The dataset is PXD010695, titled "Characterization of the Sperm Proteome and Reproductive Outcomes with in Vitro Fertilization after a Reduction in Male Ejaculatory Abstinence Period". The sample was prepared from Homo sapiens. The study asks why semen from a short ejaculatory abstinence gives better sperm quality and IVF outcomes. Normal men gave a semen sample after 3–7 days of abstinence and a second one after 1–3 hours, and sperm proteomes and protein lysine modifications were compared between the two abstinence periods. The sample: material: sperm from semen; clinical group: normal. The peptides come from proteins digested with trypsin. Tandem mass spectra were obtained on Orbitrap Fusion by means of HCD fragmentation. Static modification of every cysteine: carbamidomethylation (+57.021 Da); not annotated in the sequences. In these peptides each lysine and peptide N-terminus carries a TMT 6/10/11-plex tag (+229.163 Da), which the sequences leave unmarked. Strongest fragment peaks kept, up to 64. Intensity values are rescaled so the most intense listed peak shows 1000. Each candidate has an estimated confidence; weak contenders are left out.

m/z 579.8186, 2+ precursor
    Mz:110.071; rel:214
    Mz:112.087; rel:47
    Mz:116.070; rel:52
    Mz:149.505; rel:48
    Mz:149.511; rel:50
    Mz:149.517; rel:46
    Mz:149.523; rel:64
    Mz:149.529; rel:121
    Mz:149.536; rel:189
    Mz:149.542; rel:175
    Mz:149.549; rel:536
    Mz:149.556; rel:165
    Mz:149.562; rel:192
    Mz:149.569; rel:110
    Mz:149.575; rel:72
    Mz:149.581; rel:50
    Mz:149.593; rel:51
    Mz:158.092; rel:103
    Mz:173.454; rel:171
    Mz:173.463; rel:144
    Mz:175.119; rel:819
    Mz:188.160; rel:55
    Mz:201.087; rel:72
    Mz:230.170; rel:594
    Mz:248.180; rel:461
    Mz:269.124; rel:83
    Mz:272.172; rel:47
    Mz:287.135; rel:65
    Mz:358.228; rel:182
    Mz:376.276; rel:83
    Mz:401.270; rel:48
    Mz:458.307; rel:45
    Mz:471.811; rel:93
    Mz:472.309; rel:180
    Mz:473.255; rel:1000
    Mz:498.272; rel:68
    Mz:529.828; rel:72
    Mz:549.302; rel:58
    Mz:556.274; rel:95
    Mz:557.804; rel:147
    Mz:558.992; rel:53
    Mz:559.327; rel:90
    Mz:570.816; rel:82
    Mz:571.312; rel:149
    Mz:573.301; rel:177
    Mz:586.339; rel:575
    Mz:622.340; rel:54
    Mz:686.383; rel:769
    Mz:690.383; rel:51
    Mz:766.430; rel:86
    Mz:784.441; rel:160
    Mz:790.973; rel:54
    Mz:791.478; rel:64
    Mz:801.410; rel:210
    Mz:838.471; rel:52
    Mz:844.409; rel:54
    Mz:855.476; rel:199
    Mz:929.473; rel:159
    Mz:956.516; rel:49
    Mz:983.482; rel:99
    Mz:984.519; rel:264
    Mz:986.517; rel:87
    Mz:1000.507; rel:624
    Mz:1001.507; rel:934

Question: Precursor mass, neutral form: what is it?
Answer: It comes to 1157.623 Da, via (m/z − 1.00728) × 2.

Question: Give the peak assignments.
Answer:
175.119 → y_1
573.301 → y_5
686.383 → y_6
801.410 → y_7
358.228 → b_1
473.255 → b_2
586.339 → b_3
784.441 → b_5
855.476 → b_6
984.519 → b_7
158.092 → y_1-NH3
287.135 → y_2-NH3
556.274 → y_5-NH3
766.430 → b_5-H2O
570.816 → precursor-H2O++
201.087 → internal-AE
112.087 → immonium R-NH3
230.170 → tag ion

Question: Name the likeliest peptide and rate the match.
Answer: QDLPTAER
Chance of being right: 99%

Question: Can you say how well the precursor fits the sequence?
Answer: theoretical_mz=579.8194; error=-1.5 ppm.

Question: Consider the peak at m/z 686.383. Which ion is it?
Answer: m/z: 686.383 | Ion: y_6 | Description: the last 6 residues (LPTAER), charge 1+

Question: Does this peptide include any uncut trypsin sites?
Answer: No site was missed.